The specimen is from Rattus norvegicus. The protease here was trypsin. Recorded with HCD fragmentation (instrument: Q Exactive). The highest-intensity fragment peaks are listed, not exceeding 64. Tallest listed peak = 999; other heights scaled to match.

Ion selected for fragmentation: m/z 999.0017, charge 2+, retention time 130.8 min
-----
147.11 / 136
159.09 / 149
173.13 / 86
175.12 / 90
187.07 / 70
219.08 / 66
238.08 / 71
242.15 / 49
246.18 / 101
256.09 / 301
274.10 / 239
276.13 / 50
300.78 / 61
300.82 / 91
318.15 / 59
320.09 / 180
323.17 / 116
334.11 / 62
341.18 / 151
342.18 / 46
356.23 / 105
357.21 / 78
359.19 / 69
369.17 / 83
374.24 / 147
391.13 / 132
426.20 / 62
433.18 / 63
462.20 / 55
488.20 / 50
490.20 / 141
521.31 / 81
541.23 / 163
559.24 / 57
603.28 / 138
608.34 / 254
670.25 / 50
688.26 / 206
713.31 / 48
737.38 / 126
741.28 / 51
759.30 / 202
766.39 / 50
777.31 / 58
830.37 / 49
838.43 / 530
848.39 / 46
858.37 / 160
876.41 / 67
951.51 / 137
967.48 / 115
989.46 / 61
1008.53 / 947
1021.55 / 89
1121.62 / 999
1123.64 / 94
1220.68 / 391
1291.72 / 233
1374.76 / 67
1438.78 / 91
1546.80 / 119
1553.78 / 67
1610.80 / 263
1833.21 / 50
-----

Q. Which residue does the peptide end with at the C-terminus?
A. K, that is, lysine.

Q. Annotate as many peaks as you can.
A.
* 147.11 = y1 +K
* 246.18 = y2 +V
* 374.24 = y3 +Q
* 521.31 = y4 +F
* 608.34 = y5 +S
* 737.38 = y6 +E
* 838.43 = y7 +T
* 951.51 = y8 +I
* 1008.53 = y9 +G
* 1121.62 = y10 +L
* 1220.68 = y11 +V
* 1291.72 = y12 +A
* 1438.78 = y13 +M[+15.9949]
* 1553.78 = y14 +D
* 1610.80 = y15 +G
* 187.07 = b2 +EG
* 274.10 = b3 +S
* 559.24 = b6 +IGD
* 777.31 = b8 +M[+15.9949]A
* 989.46 = b10 +VL
* 356.23 = y3-18
* 357.21 = y3-17
* 1374.76 = y13-64
* 1546.80 = y15-64
* 256.09 = b3-18
* 369.17 = b4-18
* 426.20 = b5-18
* 541.23 = b6-18
* 688.26 = b7-18
* 713.31 = b8-64
* 759.30 = b8-18
* 858.37 = b9-18
* 219.08 = int(M[+15.9949]A)
* 276.13 = int(FQ)
* 318.15 = int(M[+15.9949]AV)
* 320.09 = int(GDM[+15.9949])
* 334.11 = int(DM[+15.9949]A)
* 391.13 = int(GDM[+15.9949]A)
* 433.18 = int(IGDM[+15.9949])

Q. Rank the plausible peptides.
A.
1. EGSIGDM[+15.9949]AVLGITESFQVK, 99%

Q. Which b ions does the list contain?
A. b2, b3, b6, b8 and b10.